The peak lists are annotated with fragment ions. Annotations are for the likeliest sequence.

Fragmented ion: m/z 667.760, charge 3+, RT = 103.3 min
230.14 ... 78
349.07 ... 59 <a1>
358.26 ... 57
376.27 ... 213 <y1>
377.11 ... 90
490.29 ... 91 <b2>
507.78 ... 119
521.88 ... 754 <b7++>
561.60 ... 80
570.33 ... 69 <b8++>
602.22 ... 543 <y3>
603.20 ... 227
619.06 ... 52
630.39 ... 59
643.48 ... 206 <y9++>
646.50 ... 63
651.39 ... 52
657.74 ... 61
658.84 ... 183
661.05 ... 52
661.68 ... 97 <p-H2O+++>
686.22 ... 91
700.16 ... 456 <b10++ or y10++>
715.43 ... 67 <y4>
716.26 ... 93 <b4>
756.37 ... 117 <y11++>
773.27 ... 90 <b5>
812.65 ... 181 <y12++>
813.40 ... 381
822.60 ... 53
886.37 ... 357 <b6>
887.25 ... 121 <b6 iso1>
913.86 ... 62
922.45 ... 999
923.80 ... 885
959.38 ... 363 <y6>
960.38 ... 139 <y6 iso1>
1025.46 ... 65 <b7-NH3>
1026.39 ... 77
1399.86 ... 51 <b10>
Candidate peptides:
1. (+229.16)-FLLLGLRPFIPEK(+229.16)	confident
Intensity explained: 53% | Bonds covered: 10 of 12 | From protein: Cerebral cavernous malformations protein 2 homolog (Ccm2, Q8K2Y9) | Organism: Mus musculus | Neutral mass: 2000.258 Da | Stretches of unproven order: P11-E12

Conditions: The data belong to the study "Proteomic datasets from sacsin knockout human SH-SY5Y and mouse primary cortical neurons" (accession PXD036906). Sample source (organism): Mus musculus. The digesting enzyme was trypsin. Precursor fragmentation: CID. Fragment m/z values are accurate only to about 0.5.